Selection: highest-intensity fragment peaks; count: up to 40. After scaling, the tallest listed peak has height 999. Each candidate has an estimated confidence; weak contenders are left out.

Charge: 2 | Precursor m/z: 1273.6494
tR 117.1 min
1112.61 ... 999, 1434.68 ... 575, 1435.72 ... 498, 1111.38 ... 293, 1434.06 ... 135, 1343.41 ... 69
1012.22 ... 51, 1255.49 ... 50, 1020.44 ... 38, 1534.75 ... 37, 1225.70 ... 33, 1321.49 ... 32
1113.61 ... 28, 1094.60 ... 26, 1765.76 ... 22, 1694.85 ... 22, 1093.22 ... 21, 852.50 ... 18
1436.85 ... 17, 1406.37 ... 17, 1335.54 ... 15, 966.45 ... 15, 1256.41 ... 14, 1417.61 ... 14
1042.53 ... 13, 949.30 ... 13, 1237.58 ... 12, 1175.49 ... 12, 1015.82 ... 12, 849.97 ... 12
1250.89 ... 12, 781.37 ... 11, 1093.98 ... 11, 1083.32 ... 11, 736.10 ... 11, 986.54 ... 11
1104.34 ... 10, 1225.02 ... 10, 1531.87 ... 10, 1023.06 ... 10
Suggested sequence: VC(+57.02)QYMVAC(+57.02)VPLLPPPEDVAFLK [probable]
Mods: carbamidomethylation on C2 and carbamidomethylation on C8; Theoretical neutral mass: 2545.2783 Da; Explained intensity: 82%; Backbone bonds with an ion: 6 of 21; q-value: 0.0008; Source protein: 26S proteasome regulatory subunit RPN1 (RPN1, P38764); Taxon: Saccharomyces cerevisiae
Peak annotations:
b8	1012.22
b9-H2O	1093.22
b9	1111.38
y10	1112.61
y10 13C	1113.61
y11	1225.70
b11	1321.49
b12	1434.68
y13	1435.72
y13 13C	1436.85
y14	1534.75
y15	1694.85
y16	1765.76

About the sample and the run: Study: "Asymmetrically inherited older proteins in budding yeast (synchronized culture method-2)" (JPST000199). Sampled organism(s): Saccharomyces cerevisiae. The study seeks yeast proteins whose older copies are preferentially retained by mother cells at division, which may contribute to replicative aging. Virgin G1 cells were grown through one synchronized cycle while newly synthesized proteins were labelled with stable-isotope amino acids; mother and daughter cells were then separated and their proteomes analysed in three datasets, each fractionated. Cleaved with trypsin. Analysis was carried out on LTQ Orbitrap. MS2 resolution: low (0.5 m/z tolerance).